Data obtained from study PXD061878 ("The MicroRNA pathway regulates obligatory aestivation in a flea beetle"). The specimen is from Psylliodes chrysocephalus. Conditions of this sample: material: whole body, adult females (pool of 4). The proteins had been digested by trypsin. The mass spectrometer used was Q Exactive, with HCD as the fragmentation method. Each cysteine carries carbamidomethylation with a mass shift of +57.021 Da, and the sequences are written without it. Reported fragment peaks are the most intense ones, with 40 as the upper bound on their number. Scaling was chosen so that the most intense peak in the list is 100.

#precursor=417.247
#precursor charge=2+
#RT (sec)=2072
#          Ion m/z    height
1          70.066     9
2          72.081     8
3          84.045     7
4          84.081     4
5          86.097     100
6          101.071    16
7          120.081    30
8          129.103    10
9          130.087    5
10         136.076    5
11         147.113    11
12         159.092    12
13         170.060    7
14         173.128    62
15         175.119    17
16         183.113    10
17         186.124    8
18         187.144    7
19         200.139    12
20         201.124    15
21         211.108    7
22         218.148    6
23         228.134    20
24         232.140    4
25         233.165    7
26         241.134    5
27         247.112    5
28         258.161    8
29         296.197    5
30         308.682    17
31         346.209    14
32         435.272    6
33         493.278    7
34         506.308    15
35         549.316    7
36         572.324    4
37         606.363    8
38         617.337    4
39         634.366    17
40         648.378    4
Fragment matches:
  84.081 Imm-K-NH3
  86.097 Imm-L/I
  120.081 Imm-F
  129.103 y(1)-H2O
  130.087 y(1)-NH3
  147.113 y(1)
  200.139 a(2)
  201.124 y(2)-NH3
  211.108 b(2)-NH3
  218.148 y(2)
  228.134 b(2)
  346.209 y(4)
  493.278 y(5)
  606.363 y(6)
Ranked matches:
1) LNLFGAAK (high)
Modified residues: none
Elemental formula: C39H64N10O10
Intensity explained: 48%
Cleavages seen: 5 of 7
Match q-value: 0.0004
Protein match: NAD-dependent protein deacetylase (PSYICH_LOCUS12715, A0A9P0GJQ4)
Species: Psylliodes chrysocephalus
Neutral mass: 832.479 Da
Stretches of unproven order: L1-N2, G5-A6